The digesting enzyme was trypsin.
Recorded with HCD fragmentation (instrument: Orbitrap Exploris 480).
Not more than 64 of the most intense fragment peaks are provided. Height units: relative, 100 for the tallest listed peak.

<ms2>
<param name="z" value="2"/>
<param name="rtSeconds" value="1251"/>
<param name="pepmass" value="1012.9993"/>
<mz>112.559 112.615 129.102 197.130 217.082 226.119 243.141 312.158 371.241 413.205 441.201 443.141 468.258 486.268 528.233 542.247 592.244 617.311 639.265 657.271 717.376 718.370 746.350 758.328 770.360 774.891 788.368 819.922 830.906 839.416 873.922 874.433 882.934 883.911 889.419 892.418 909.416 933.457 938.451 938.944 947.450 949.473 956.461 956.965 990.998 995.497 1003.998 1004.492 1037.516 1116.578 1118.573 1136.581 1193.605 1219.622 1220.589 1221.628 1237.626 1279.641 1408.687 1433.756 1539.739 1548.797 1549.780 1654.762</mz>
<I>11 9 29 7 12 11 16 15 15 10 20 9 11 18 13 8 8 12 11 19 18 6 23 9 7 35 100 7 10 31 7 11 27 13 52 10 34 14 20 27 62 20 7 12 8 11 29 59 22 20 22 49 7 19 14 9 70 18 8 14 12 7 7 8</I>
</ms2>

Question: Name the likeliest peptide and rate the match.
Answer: KNKDMEYKVTPVDESEL
Reliability: 0.99

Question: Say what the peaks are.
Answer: 592.244 (y5), 788.368 (y7), 889.419 (y8), 1116.578 (y10), 1279.641 (y11), 1408.687 (y12), 1539.739 (y13), 770.360 (y13++), 1654.762 (y14), 243.141 (b2), 371.241 (b3), 486.268 (b4), 617.311 (b5), 746.350 (b6), 909.416 (b7), 1037.516 (b8), 1136.581 (b9), 1237.626 (b10), 1433.756 (b12), 717.376 (b12++), 1548.797 (b13), 774.891 (b13++), 839.416 (b14++), 882.934 (b15++), 947.450 (b16++), 226.119 (b2-NH3), 468.258 (b4-H2O), 1118.573 (b9-H2O), 1219.622 (b10-H2O), 1220.589 (b10-NH3), 830.906 (b14-NH3++), 873.922 (b15-H2O++), 938.451 (b16-H2O++), 938.944 (b16-NH3++), 1003.998 (prec-H2O++), 1004.492 (prec-NH3++), 197.130 (internal PV), 217.082 (internal ES), 312.158 (internal PVD), 413.205 (internal TPVD), 441.201 (internal PVDE), 528.233 (internal PVDES), 657.271 (internal PVDESE)

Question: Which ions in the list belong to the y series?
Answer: y5, y7, y8, y10, y11, y12, y13 and y14.

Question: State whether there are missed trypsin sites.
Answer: After K1, K3 and K8; 3 in total.

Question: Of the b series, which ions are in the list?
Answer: b2, b3, b4, b5, b6, b7, b8, b9, b10, b12, b13, b14, b15 and b16.

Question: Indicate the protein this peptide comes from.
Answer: Uncharacterized protein (MMP0884, Q6LYV3, Methanococcus maripaludis), residues 149 to 165.